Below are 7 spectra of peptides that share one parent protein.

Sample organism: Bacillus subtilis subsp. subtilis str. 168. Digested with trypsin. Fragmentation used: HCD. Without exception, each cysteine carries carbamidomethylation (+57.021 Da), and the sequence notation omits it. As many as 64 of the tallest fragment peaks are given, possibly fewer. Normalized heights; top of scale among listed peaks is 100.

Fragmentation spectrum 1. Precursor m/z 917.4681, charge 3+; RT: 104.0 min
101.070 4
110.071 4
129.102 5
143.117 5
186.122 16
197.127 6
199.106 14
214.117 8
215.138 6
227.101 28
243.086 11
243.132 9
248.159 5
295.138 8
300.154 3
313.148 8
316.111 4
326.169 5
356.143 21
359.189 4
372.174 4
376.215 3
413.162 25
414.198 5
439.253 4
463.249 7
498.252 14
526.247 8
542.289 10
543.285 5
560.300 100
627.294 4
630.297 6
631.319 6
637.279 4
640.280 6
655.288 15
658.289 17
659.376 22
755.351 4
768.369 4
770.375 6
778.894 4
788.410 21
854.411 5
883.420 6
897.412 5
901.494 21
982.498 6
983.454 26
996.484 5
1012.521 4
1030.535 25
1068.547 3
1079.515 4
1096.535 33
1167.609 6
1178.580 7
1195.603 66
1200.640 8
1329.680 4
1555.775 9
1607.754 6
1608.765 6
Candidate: NVGYSHPVEIVPEEGIEIEVPSQTK
P(correct): 99%
Peak identities:
101.070 4 immonium Q
110.071 4 immonium H
129.102 5 y1-H2O
143.117 5 ?
186.122 16 a2
197.127 6 internal PV
199.106 14 internal PE-CO
214.117 8 b2
215.138 6 internal EI-CO
227.101 28 internal PE
243.086 11 ?
243.132 9 internal EI
248.159 5 y2
295.138 8 internal PSQ-H2O
300.154 3 internal EGI
313.148 8 internal PSQ
316.111 4 internal EEG
326.169 5 internal PVE
356.143 21 internal PEE
359.189 4 y3-NH3
372.174 4 internal EIE
376.215 3 y3
413.162 25 internal PEEG
414.198 5 internal PSQT
439.253 4 internal PVEI
463.249 7 y4
498.252 14 ?
526.247 8 internal PEEGI
542.289 10 y5-H2O
543.285 5 ?
560.300 100 y5
627.294 4 ?
630.297 6 a6
631.319 6 ?
637.279 4 ?
640.280 6 b6-H2O
655.288 15 internal PEEGIE
658.289 17 b6
659.376 22 ?
755.351 4 ?
768.369 4 ?
770.375 6 ?
778.894 4 ?
788.410 21 y7
854.411 5 b8
883.420 6 ?
897.412 5 ?
901.494 21 y8
982.498 6 ?
983.454 26 b9
996.484 5 ?
1012.521 4 y9-H2O
1030.535 25 y9
1068.547 3 a10
1079.515 4 b10-NH3
1096.535 33 b10
1167.609 6 a11
1178.580 7 b11-NH3
1195.603 66 b11
1200.640 8 y11
1329.680 4 y12
1555.775 9 y14
1607.754 6 b15
1608.765 6 b15 M+1

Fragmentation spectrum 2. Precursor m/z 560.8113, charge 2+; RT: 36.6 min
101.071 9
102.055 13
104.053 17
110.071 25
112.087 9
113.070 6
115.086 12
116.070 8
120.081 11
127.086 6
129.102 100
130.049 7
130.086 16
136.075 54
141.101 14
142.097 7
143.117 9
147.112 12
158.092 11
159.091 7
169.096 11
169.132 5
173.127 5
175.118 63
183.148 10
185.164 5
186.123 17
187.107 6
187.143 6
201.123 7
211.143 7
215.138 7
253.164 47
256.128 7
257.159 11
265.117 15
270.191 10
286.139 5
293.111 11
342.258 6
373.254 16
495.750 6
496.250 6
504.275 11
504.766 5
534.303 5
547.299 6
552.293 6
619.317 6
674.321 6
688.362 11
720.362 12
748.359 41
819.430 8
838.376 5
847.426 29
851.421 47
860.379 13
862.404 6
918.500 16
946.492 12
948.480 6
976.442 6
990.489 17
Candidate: IRYEGEVVR
P(correct): 99%
Peak identities:
101.071 9 ?
102.055 13 immonium E
104.053 17 ?
110.071 25 ?
112.087 9 immonium R-NH3
113.070 6 ?
115.086 12 ?
116.070 8 ?
120.081 11 ?
127.086 6 ?
129.102 100 ?
130.049 7 ?
130.086 16 ?
136.075 54 immonium Y
141.101 14 ?
142.097 7 ?
143.117 9 ?
147.112 12 ?
158.092 11 y1-NH3
159.091 7 ?
169.096 11 ?
169.132 5 ?
173.127 5 ?
175.118 63 y1
183.148 10 ?
185.164 5 ?
186.123 17 ?
187.107 6 ?
187.143 6 ?
201.123 7 ?
211.143 7 ?
215.138 7 ?
253.164 47 b2-NH3
256.128 7 ?
257.159 11 y2-NH3
265.117 15 internal YE-CO
270.191 10 b2
286.139 5 internal GEV
293.111 11 internal YE
342.258 6 ?
373.254 16 y3
495.750 6 y8-NH3^2+
496.250 6 y8-NH3^2+ M+1
504.275 11 ?
504.766 5 ?
534.303 5 ?
547.299 6 ?
552.293 6 parent-NH3^2+
619.317 6 b5
674.321 6 ?
688.362 11 y6
720.362 12 a6
748.359 41 b6
819.430 8 a7
838.376 5 ?
847.426 29 b7
851.421 47 y7
860.379 13 ?
862.404 6 ?
918.500 16 a8
946.492 12 b8
948.480 6 ?
976.442 6 ?
990.489 17 y8-NH3

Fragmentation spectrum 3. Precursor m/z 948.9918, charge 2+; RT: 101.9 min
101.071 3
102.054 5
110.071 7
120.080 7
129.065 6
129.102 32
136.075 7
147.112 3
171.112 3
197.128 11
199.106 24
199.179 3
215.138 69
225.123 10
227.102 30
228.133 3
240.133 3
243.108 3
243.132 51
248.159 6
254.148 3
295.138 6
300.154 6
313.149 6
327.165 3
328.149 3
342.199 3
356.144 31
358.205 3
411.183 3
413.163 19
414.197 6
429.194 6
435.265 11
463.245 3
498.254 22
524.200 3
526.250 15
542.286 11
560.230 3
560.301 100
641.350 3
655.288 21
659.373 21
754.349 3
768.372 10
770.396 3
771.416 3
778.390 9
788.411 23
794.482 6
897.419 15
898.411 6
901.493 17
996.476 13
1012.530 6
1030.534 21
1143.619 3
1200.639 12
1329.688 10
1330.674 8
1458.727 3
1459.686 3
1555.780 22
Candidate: EIVPEEGIEIEVPSQTK
P(correct): 99%
Peak identities:
101.071 3 immonium Q
102.054 5 a1
110.071 7 ?
120.080 7 ?
129.065 6 ?
129.102 32 y1-H2O
136.075 7 ?
147.112 3 y1
171.112 3 internal GI
197.128 11 internal VP
199.106 24 internal PE-CO
199.179 3 ?
215.138 69 a2
225.123 10 b2-H2O
227.102 30 internal PE
228.133 3 ?
240.133 3 ?
243.108 3 ?
243.132 51 b2
248.159 6 y2
254.148 3 ?
295.138 6 internal PSQ-H2O
300.154 6 internal EGI
313.149 6 internal PSQ
327.165 3 ?
328.149 3 ?
342.199 3 b3
356.144 31 internal PEE
358.205 3 y3-H2O
411.183 3 ?
413.163 19 internal PEEG
414.197 6 internal PSQT
429.194 6 internal EEGI
435.265 11 ?
463.245 3 y4
498.254 22 ?
524.200 3 ?
526.250 15 internal PEEGI
542.286 11 y5-H2O
560.230 3 ?
560.301 100 y5
641.350 3 y6-H2O
655.288 21 internal PEEGIE
659.373 21 y6
754.349 3 b7
768.372 10 ?
770.396 3 y7-H2O
771.416 3 ?
778.390 9 y14^2+
788.411 23 y7
794.482 6 ?
897.419 15 ?
898.411 6 ?
901.493 17 y8
996.476 13 b9
1012.530 6 y9-H2O
1030.534 21 y9
1143.619 3 y10
1200.639 12 y11
1329.688 10 y12
1330.674 8 ?
1458.727 3 y13
1459.686 3 ?
1555.780 22 y14

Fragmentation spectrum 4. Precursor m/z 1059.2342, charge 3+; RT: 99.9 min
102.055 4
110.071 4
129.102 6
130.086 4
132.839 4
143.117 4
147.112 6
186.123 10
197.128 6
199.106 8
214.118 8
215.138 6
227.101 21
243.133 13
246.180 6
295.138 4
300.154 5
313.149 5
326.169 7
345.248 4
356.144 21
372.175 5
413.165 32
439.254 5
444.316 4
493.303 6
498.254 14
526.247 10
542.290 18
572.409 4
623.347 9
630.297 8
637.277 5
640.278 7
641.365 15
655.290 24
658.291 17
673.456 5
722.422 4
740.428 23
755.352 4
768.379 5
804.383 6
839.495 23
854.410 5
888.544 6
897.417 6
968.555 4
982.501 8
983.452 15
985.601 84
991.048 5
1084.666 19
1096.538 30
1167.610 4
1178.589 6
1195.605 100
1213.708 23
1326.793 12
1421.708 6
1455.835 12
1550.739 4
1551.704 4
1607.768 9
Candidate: NVGYSHPVEIVPEEGIEIEVPSQTKVVVK
P(correct): 99%
Peak identities:
102.055 4 immonium E
110.071 4 immonium H
129.102 6 y1-H2O
130.086 4 y1-NH3
132.839 4 ?
143.117 4 ?
147.112 6 y1
186.123 10 a2
197.128 6 internal PV
199.106 8 internal PE-CO
214.118 8 b2
215.138 6 internal EI-CO
227.101 21 internal PE
243.133 13 internal EI
246.180 6 y2
295.138 4 internal PSQ-H2O
300.154 5 internal EGI
313.149 5 internal PSQ
326.169 7 internal PVE
345.248 4 y3
356.144 21 internal PEE
372.175 5 internal EIE
413.165 32 internal PEEG
439.254 5 internal PVEI
444.316 4 y4
493.303 6 y9^2+
498.254 14 ?
526.247 10 internal PEEGI
542.290 18 internal PSQTK
572.409 4 y5
623.347 9 ?
630.297 8 a6
637.277 5 ?
640.278 7 b6-H2O
641.365 15 ?
655.290 24 internal PEEGIE
658.291 17 b6
673.456 5 y6
722.422 4 ?
740.428 23 ?
755.352 4 ?
768.379 5 ?
804.383 6 b15^2+
839.495 23 ?
854.410 5 b8
888.544 6 y8
897.417 6 ?
968.555 4 ?
982.501 8 ?
983.452 15 b9
985.601 84 y9
991.048 5 y18^2+
1084.666 19 y10
1096.538 30 b10
1167.610 4 a11
1178.589 6 b11-NH3
1195.605 100 b11
1213.708 23 y11
1326.793 12 y12
1421.708 6 b13
1455.835 12 y13
1550.739 4 b14
1551.704 4 ?
1607.768 9 b15

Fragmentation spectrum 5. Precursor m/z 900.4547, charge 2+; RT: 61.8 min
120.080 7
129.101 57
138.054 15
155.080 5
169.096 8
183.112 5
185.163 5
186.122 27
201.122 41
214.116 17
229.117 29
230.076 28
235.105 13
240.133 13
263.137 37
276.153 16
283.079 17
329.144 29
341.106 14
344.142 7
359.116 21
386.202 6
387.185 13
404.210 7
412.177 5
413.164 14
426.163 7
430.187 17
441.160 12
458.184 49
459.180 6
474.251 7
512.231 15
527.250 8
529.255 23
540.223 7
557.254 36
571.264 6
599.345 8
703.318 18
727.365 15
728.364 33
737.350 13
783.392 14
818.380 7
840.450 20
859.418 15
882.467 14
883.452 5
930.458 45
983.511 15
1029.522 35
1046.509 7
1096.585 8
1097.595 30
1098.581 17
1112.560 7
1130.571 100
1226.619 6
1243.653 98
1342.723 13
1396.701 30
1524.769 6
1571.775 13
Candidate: VEDNVLTVARPSDQKE
P(correct): 90%
Peak identities:
120.080 7 ?
129.101 57 ?
138.054 15 ?
155.080 5 ?
169.096 8 ?
183.112 5 ?
185.163 5 ?
186.122 27 internal NV-CO
201.122 41 a2
214.116 17 internal NV
229.117 29 b2
230.076 28 internal DN
235.105 13 ?
240.133 13 ?
263.137 37 ?
276.153 16 y2
283.079 17 ?
329.144 29 internal DNV
341.106 14 internal EDN-H2O
344.142 7 b3
359.116 21 internal EDN
386.202 6 y3-H2O
387.185 13 y3-NH3
404.210 7 y3
412.177 5 ?
413.164 14 ?
426.163 7 ?
430.187 17 a4
441.160 12 b4-NH3
458.184 49 b4
459.180 6 ?
474.251 7 ?
512.231 15 ?
527.250 8 ?
529.255 23 a5
540.223 7 b5-NH3
557.254 36 b5
571.264 6 ?
599.345 8 ?
703.318 18 y6
727.365 15 ?
728.364 33 ?
737.350 13 ?
783.392 14 ?
818.380 7 ?
840.450 20 ?
859.418 15 y7
882.467 14 ?
883.452 5 ?
930.458 45 y8
983.511 15 ?
1029.522 35 y9
1046.509 7 ?
1096.585 8 ?
1097.595 30 b10
1098.581 17 ?
1112.560 7 y10-H2O
1130.571 100 y10
1226.619 6 y11-NH3
1243.653 98 y11
1342.723 13 y12
1396.701 30 b13
1524.769 6 b14
1571.775 13 y14

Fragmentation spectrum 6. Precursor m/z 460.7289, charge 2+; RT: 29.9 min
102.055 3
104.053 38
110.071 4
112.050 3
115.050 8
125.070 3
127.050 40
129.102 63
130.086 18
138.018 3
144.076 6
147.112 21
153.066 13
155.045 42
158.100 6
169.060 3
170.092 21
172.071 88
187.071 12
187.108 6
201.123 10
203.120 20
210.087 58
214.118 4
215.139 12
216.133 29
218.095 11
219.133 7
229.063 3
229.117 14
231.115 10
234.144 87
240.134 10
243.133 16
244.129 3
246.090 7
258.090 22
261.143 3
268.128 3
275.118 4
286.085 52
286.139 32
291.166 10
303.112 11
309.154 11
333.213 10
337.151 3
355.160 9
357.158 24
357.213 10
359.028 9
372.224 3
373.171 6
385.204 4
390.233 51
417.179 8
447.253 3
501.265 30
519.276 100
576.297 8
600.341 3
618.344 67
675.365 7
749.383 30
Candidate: GNMVEGVSK
P(correct): 99%
Peak identities:
102.055 3 immonium E
104.053 38 immonium M
110.071 4 ?
112.050 3 ?
115.050 8 ?
125.070 3 ?
127.050 40 ?
129.102 63 y1-H2O
130.086 18 y1-NH3
138.018 3 ?
144.076 6 a2
147.112 21 y1
153.066 13 ?
155.045 42 b2-NH3
158.100 6 ?
169.060 3 internal EG-H2O
170.092 21 ?
172.071 88 b2
187.071 12 internal EG
187.108 6 y4-NH3^2+
201.123 10 internal VE-CO
203.120 20 internal MV-CO
210.087 58 ?
214.118 4 ?
215.139 12 ?
216.133 29 y2-H2O
218.095 11 internal NM-CO
219.133 7 ?
229.063 3 ?
229.117 14 internal VE
231.115 10 internal MV
234.144 87 y2
240.134 10 ?
243.133 16 ?
244.129 3 internal GVS
246.090 7 internal NM
258.090 22 ?
261.143 3 ?
268.128 3 internal VEG-H2O
275.118 4 a3
286.085 52 b3-NH3
286.139 32 internal VEG
291.166 10 ?
303.112 11 b3
309.154 11 ?
333.213 10 y3
337.151 3 ?
355.160 9 ?
357.158 24 ?
357.213 10 ?
359.028 9 ?
372.224 3 y4-H2O
373.171 6 internal EGVS
385.204 4 internal VEGV
390.233 51 y4
417.179 8 internal MVEG
447.253 3 ?
501.265 30 y5-H2O
519.276 100 y5
576.297 8 ?
600.341 3 ?
618.344 67 y6
675.365 7 ?
749.383 30 y7

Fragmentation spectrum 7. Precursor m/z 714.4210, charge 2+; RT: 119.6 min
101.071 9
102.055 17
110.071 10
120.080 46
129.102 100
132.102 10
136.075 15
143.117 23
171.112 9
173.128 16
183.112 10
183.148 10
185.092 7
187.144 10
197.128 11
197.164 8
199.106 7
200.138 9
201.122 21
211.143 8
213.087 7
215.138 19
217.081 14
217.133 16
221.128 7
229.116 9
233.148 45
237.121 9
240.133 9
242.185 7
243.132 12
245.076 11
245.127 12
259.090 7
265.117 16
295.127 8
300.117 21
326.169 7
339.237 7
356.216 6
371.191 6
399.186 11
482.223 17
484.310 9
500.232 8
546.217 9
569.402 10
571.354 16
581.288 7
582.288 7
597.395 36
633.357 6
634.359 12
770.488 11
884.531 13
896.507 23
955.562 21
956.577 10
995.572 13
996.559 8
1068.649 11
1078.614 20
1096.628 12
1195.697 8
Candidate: KLLEIPSDVTVTL
P(correct): 99%
Peak identities:
101.071 9 ?
102.055 17 immonium E
110.071 10 ?
120.080 46 ?
129.102 100 ?
132.102 10 y1
136.075 15 ?
143.117 23 ?
171.112 9 ?
173.128 16 ?
183.112 10 ?
183.148 10 ?
185.092 7 ?
187.144 10 ?
197.128 11 ?
197.164 8 ?
199.106 7 ?
200.138 9 ?
201.122 21 ?
211.143 8 ?
213.087 7 ?
215.138 19 y2-H2O
217.081 14 ?
217.133 16 ?
221.128 7 ?
229.116 9 ?
233.148 45 y2
237.121 9 ?
240.133 9 ?
242.185 7 b2
243.132 12 ?
245.076 11 ?
245.127 12 ?
259.090 7 ?
265.117 16 ?
295.127 8 ?
300.117 21 internal PSD
326.169 7 ?
339.237 7 ?
356.216 6 internal LLE
371.191 6 ?
399.186 11 internal PSDV
482.223 17 ?
484.310 9 b4
500.232 8 internal PSDVT
546.217 9 ?
569.402 10 a5
571.354 16 ?
581.288 7 ?
582.288 7 ?
597.395 36 b5
633.357 6 ?
634.359 12 ?
770.488 11 ?
884.531 13 ?
896.507 23 b8
955.562 21 ?
956.577 10 ?
995.572 13 b9
996.559 8 ?
1068.649 11 ?
1078.614 20 b10-H2O
1096.628 12 b10
1195.697 8 b11

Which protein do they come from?
Large ribosomal subunit protein uL6 (rplF, P46898).

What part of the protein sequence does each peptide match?
KLLEIPSDVTVTL (7-19), VEDNVLTVARPSDQKE (46-61), GNMVEGVSK (74-82), NVGYSHPVEIVPEEGIEIEVPSQTK (107-131), NVGYSHPVEIVPEEGIEIEVPSQTKVVVK (107-135), EIVPEEGIEIEVPSQTK (115-131), IRYEGEVVR (163-171).

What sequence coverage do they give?
Covered residues: 76/179 (42%).